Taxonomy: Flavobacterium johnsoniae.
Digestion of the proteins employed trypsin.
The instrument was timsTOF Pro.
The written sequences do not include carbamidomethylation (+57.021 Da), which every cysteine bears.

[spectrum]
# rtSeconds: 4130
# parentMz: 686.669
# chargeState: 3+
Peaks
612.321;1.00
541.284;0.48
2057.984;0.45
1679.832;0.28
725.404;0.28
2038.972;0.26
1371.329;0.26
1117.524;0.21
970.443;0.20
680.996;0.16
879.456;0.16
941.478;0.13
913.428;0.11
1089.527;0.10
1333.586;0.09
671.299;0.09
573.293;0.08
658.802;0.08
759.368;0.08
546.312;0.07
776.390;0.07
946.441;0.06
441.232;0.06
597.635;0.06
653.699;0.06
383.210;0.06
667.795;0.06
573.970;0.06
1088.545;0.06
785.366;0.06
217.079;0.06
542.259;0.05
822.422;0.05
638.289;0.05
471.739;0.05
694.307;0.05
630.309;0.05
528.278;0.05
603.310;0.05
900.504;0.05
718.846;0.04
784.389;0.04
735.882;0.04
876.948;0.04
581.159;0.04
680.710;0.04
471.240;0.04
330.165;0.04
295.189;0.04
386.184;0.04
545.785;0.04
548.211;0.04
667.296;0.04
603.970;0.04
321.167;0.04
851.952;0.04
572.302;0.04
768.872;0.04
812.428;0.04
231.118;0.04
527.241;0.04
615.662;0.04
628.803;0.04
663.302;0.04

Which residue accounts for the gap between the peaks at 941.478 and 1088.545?
They sit 147.067 apart, and that matches phenylalanine (F) (residue mass 147.068).

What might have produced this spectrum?
SYKEYLEGFTDIATGHAR
How sure: very high, 99%

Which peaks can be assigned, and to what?
612.321 is y6; 541.284 is y5; 2057.984 is precursor; 1679.832 is y15; 725.404 is y7; 1117.524 is b9; 970.443 is b8; 680.996 is precursor-NH3(3+); 941.478 is y9; 913.428 is b7; 1089.527 is a9; 1333.586 is b11; 671.299 is b5; 573.293 is y11(2+); 759.368 is b13(2+); 383.210 is y3; 667.795 is b11(2+) 13C; 1088.545 is y10; 217.079 is int. TD; 822.422 is y8-H2O; 784.389 is b6; 471.240 is y9(2+); 330.165 is int. TDI; 667.296 is b11(2+); 628.803 is y12-H2O(2+)

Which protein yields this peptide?
Type I restriction enzyme endonuclease subunit (Fjoh_4396, A5FBL4), residues 732 to 749.

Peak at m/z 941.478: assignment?
The ion y9 gives the peak at m/z 941.478; it corresponds to the last 9 residues (TDIATGHAR), charge 1+.

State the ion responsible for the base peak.
The annotation at m/z 612.321 is y6, which stands for the last 6 residues (ATGHAR), charge 1+.

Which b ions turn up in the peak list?
b5, b6, b7, b8, b9, b11 and b13.